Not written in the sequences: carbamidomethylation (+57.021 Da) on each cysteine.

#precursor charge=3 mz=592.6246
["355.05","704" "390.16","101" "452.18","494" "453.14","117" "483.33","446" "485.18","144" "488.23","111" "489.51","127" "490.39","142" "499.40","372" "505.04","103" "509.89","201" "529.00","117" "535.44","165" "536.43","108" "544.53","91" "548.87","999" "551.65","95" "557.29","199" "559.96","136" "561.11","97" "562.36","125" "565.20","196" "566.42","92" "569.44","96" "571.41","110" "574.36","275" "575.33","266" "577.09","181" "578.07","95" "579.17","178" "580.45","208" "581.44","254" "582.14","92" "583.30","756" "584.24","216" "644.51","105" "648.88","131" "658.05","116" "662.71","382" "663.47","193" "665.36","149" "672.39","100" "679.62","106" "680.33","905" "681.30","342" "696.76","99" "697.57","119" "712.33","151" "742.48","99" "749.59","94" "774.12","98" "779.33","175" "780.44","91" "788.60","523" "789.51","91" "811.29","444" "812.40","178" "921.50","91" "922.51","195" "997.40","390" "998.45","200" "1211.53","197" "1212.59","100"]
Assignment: LPGEEDAVWVDIYNR
Assignment confidence: strong, 90%
Lower-ranked matches: nothing close
Mods: none | Molecular formula: C80H118N20O26 | Matched intensity: 45% | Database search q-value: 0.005 | Precursor neutral mass: 1774.852 Da
Ions assigned: 452.18 [y3], 565.20 [y4], 680.33 [y5], 779.33 [y6], 390.16 [y6^2+], 483.33 [y7^2+], 712.33 [b7], 811.29 [b8], 997.40 [b9], 499.40 [b9^2+], 548.87 [b10^2+], 1211.53 [b11], 662.71 [b12^2+], 453.14 [y3 13C], 681.30 [y5 13C], 780.44 [y6 13C], 812.40 [b8 13C], 998.45 [b9 13C], 1212.59 [b11 13C]

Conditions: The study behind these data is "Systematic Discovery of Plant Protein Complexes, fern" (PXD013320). Species: Ceratopteris richardii. Sample details: run type: fraction series; material: frond extract; extract: native extract, size exclusion chromatography. Protease used: trypsin. Mass spectrometer used: Orbitrap Fusion. MS2 resolution: low (0.5 m/z tolerance).